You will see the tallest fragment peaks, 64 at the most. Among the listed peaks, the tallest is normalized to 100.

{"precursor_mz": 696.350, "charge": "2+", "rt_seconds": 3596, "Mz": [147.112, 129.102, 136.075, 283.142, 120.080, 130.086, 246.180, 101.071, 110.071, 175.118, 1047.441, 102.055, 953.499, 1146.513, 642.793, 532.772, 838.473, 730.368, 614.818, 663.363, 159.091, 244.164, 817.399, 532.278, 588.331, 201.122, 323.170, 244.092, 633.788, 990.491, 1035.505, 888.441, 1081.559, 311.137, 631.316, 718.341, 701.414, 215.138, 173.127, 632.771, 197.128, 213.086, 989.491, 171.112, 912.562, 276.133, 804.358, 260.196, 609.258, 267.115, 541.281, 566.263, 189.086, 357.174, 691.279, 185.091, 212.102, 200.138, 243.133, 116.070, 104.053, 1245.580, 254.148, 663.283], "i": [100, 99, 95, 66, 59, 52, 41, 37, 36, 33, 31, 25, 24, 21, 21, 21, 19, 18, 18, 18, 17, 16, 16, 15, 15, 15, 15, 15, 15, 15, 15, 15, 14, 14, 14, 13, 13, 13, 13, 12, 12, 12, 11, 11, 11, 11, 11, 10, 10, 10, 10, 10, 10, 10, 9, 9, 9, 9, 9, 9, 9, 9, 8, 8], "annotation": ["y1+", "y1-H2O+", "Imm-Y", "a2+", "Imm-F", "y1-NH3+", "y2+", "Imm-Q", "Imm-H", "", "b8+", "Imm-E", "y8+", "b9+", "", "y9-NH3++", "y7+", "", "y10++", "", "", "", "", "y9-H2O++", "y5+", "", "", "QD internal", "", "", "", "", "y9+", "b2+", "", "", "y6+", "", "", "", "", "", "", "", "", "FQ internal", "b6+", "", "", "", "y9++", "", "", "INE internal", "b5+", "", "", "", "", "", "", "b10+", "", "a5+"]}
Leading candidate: YFQDHINEVVK - near certain
Modified residues: none; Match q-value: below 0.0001; Protein match: IQ motif containing GTPase activating protein 1 (IQGAP1, A0A671W1W4); Position in protein: 828-838; Species: Sparus aurata

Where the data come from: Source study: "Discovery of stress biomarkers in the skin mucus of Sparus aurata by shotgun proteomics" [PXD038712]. The sample is from Sparus aurata. Recorded for this sample: material: skin mucus; treatment: hypoxia. Enzyme used for proteolysis: trypsin. Spectra from Q Exactive.